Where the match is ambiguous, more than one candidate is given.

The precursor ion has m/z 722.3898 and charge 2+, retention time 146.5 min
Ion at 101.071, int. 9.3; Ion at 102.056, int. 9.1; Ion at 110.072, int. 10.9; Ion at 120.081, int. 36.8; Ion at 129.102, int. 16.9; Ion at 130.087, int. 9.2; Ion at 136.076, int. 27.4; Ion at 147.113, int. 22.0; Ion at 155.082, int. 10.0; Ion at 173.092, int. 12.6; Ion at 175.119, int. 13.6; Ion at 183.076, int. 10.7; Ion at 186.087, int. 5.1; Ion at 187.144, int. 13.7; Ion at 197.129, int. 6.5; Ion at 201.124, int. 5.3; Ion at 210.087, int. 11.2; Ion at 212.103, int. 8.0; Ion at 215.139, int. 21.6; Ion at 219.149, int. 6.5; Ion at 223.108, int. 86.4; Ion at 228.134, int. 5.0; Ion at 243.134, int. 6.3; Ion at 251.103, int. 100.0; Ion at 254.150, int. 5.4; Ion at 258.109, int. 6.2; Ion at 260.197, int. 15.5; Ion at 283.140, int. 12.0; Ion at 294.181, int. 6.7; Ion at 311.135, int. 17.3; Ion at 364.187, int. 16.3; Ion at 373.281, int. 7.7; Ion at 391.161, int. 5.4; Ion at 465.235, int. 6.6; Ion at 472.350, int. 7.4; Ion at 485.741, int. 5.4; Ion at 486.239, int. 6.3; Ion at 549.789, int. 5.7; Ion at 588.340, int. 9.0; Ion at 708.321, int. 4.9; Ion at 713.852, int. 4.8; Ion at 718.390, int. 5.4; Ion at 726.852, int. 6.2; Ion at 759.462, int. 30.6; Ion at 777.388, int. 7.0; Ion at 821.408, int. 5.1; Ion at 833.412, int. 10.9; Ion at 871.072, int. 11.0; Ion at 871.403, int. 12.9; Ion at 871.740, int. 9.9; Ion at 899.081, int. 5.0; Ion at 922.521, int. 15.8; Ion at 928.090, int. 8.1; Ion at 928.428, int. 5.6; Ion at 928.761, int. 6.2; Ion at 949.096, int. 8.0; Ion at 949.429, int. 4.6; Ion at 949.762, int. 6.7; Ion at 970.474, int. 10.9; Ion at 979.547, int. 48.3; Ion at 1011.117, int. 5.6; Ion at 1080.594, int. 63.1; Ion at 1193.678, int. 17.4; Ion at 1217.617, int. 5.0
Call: SYLTGYGTEVIIK [99%]
Modified residues: none
Intensity explained: 60%
Order not fixed by the main ion series: S1-Y2, G7-E9
Labelled peaks:
Ion at 101.071, int. 9.3 (unassigned); Ion at 102.056, int. 9.1 (E immonium); Ion at 110.072, int. 10.9 (unassigned); Ion at 120.081, int. 36.8 (unassigned); Ion at 129.102, int. 16.9 (y(1)-H2O); Ion at 130.087, int. 9.2 (y(1)-NH3); Ion at 136.076, int. 27.4 (Y immonium); Ion at 147.113, int. 22.0 (y(1)); Ion at 155.082, int. 10.0 (unassigned); Ion at 173.092, int. 12.6 (unassigned); Ion at 175.119, int. 13.6 (unassigned); Ion at 183.076, int. 10.7 (unassigned); Ion at 186.087, int. 5.1 (unassigned); Ion at 187.144, int. 13.7 (LT-CO internal); Ion at 197.129, int. 6.5 (LT-H2O internal); Ion at 201.124, int. 5.3 (unassigned); Ion at 210.087, int. 11.2 (unassigned); Ion at 212.103, int. 8.0 (unassigned); Ion at 215.139, int. 21.6 (LT internal); Ion at 219.149, int. 6.5 (unassigned); Ion at 223.108, int. 86.4 (a(2)); Ion at 228.134, int. 5.0 (unassigned); Ion at 243.134, int. 6.3 (unassigned); Ion at 251.103, int. 100.0 (b(2)); Ion at 254.150, int. 5.4 (unassigned); Ion at 258.109, int. 6.2 (unassigned); Ion at 260.197, int. 15.5 (y(2)); Ion at 283.140, int. 12.0 (unassigned); Ion at 294.181, int. 6.7 (unassigned); Ion at 311.135, int. 17.3 (unassigned); Ion at 364.187, int. 16.3 (b(3)); Ion at 373.281, int. 7.7 (y(3)); Ion at 391.161, int. 5.4 (unassigned); Ion at 465.235, int. 6.6 (b(4)); Ion at 472.350, int. 7.4 (y(4)); Ion at 485.741, int. 5.4 (unassigned); Ion at 486.239, int. 6.3 (unassigned); Ion at 549.789, int. 5.7 (unassigned); Ion at 588.340, int. 9.0 (y(11)-H2O++); Ion at 708.321, int. 4.9 (unassigned); Ion at 713.852, int. 4.8 (unassigned); Ion at 718.390, int. 5.4 (unassigned); Ion at 726.852, int. 6.2 (unassigned); Ion at 759.462, int. 30.6 (y(7)); Ion at 777.388, int. 7.0 (unassigned); Ion at 821.408, int. 5.1 (unassigned); Ion at 833.412, int. 10.9 (unassigned); Ion at 871.072, int. 11.0 (unassigned); Ion at 871.403, int. 12.9 (unassigned); Ion at 871.740, int. 9.9 (unassigned); Ion at 899.081, int. 5.0 (unassigned); Ion at 922.521, int. 15.8 (y(8)); Ion at 928.090, int. 8.1 (unassigned); Ion at 928.428, int. 5.6 (unassigned); Ion at 928.761, int. 6.2 (unassigned); Ion at 949.096, int. 8.0 (unassigned); Ion at 949.429, int. 4.6 (unassigned); Ion at 949.762, int. 6.7 (unassigned); Ion at 970.474, int. 10.9 (unassigned); Ion at 979.547, int. 48.3 (y(9)); Ion at 1011.117, int. 5.6 (unassigned); Ion at 1080.594, int. 63.1 (y(10)); Ion at 1193.678, int. 17.4 (y(11)); Ion at 1217.617, int. 5.0 (unassigned)

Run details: The biological source of the sample is Drosophila melanogaster. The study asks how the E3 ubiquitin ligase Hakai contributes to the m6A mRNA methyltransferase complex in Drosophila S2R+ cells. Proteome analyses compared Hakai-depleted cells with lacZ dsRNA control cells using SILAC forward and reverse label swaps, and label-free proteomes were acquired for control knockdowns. Experimental condition: strain: S2R+; material: cells; genotype: control knockdown (lacZ dsRNA). Proteins were digested with trypsin. Fragmentation: HCD; instrument: Q Exactive Plus.